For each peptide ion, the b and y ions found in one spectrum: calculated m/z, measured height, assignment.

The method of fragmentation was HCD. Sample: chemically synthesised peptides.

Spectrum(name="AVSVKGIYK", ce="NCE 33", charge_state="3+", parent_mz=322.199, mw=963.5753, data=[
    (147.113, 0.85, "y1"),
    (171.113, 0.30, "b2"),
    (258.145, 0.02, "b3"),
    (304.692, 0.09, "y5++"),
    (310.176, 0.91, "y2"),
    (354.226, 0.17, "y6++"),
    (397.742, 0.13, "y7++"),
    (423.260, 0.13, "y3"),
    (480.282, 1.00, "y4"),
    (485.308, 0.20, "b5"),
    (608.377, 0.98, "y5"),
    (707.445, 0.07, "y6"),
    (794.477, 0.14, "y7")
])

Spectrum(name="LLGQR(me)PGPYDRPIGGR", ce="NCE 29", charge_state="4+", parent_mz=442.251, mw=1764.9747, data=[
    (227.175, 0.02, "b2"),
    (328.204, 0.04, "y6++"),
    (494.936, 0.02, "y13+++"),
    (499.299, 0.04, "y5"),
    (513.943, 1.00, "y14+++"),
    (551.638, 0.46, "y15+++"),
    (592.812, 0.07, "y11++")
])

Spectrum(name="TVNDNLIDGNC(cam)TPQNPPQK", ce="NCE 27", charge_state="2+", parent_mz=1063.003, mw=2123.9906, data=[
    (147.113, 0.02, "y1"),
    (201.123, 0.05, "b2"),
    (315.166, 0.02, "b3"),
    (372.224, 0.08, "y3"),
    (430.193, 0.04, "b4"),
    (469.277, 1.00, "y4"),
    (544.236, 0.05, "b5"),
    (583.320, 0.11, "y5"),
    (657.320, 0.14, "b6"),
    (770.404, 0.05, "b7"),
    (808.431, 0.41, "y7"),
    (885.431, 0.04, "b8"),
    (909.479, 0.10, "y8"),
    (962.945, 0.03, "y17++"),
    (1056.496, 0.02, "b10"),
    (1069.510, 0.10, "y9"),
    (1183.552, 0.05, "y10"),
    (1216.526, 0.02, "b11"),
    (1240.574, 0.21, "y11"),
    (1317.574, 0.04, "b12"),
    (1355.601, 0.42, "y12"),
    (1468.685, 0.21, "y13"),
    (1542.685, 0.01, "b14"),
    (1581.769, 0.04, "y14"),
    (1656.728, 0.03, "b15")
])

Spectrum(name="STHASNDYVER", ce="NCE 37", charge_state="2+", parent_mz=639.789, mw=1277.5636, data=[
    (175.119, 0.33, "y1"),
    (189.087, 0.13, "b2"),
    (304.162, 0.02, "y2"),
    (326.146, 0.30, "b3"),
    (397.183, 0.10, "b4"),
    (403.230, 0.02, "y3"),
    (545.749, 0.28, "y9++"),
    (566.293, 0.42, "y4"),
    (681.320, 0.08, "y5"),
    (795.363, 0.14, "y6"),
    (882.395, 0.80, "y7"),
    (953.432, 1.00, "y8"),
    (1090.491, 0.10, "y9")
])

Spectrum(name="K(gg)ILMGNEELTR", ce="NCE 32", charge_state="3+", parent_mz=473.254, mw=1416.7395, data=[
    (175.119, 0.29, "y1"),
    (195.129, 0.03, "y3++"),
    (276.167, 0.43, "y2"),
    (356.229, 0.26, "b2"),
    (389.251, 1.00, "y3"),
    (450.734, 0.02, "b7++"),
    (469.313, 0.39, "b3"),
    (518.293, 0.63, "y4"),
    (600.354, 0.13, "b4"),
    (647.336, 0.26, "y5"),
    (657.375, 0.13, "b5"),
    (761.379, 0.06, "y6"),
    (771.418, 0.12, "b6"),
    (818.400, 0.22, "y7"),
    (900.461, 0.06, "b7"),
    (949.441, 0.06, "y8"),
    (1029.503, 0.02, "b8")
])

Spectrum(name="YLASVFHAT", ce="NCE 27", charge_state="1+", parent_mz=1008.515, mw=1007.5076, data=[
    (277.155, 0.07, "b2"),
    (328.162, 0.82, "y3"),
    (348.192, 0.06, "b3"),
    (435.224, 0.08, "b4"),
    (475.230, 0.63, "y4"),
    (534.292, 0.09, "b5"),
    (574.298, 0.15, "y5"),
    (661.330, 0.20, "y6"),
    (681.361, 0.12, "b6"),
    (732.367, 0.17, "y7"),
    (818.420, 0.89, "b7"),
    (845.452, 0.05, "y8"),
    (889.457, 1.00, "b8")
])

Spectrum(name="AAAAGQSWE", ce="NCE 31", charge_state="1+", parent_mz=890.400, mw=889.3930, data=[
    (143.081, 0.26, "b2"),
    (148.060, 0.06, "y1"),
    (214.119, 1.00, "b3"),
    (285.156, 0.72, "b4"),
    (334.140, 0.66, "y2"),
    (342.177, 0.52, "b5"),
    (421.172, 0.31, "y3"),
    (470.236, 0.56, "b6"),
    (549.230, 0.16, "y4"),
    (557.268, 0.68, "b7"),
    (606.252, 0.13, "y5"),
    (677.289, 0.14, "y6")
])

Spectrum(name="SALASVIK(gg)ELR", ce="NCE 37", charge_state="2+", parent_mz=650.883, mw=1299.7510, data=[
    (159.076, 0.25, "b2"),
    (175.119, 0.13, "y1"),
    (272.160, 0.44, "b3"),
    (288.203, 0.16, "y2"),
    (343.198, 0.06, "b4"),
    (386.737, 0.04, "y5++"),
    (417.246, 0.12, "y3"),
    (430.230, 0.03, "b5"),
    (436.272, 0.02, "y6++"),
    (479.788, 0.02, "y7++"),
    (659.383, 0.33, "y4"),
    (772.468, 0.64, "y5"),
    (871.536, 0.33, "y6"),
    (958.568, 1.00, "y7"),
    (1013.563, 0.02, "b9"),
    (1029.605, 0.81, "y8"),
    (1142.689, 0.13, "y9")
])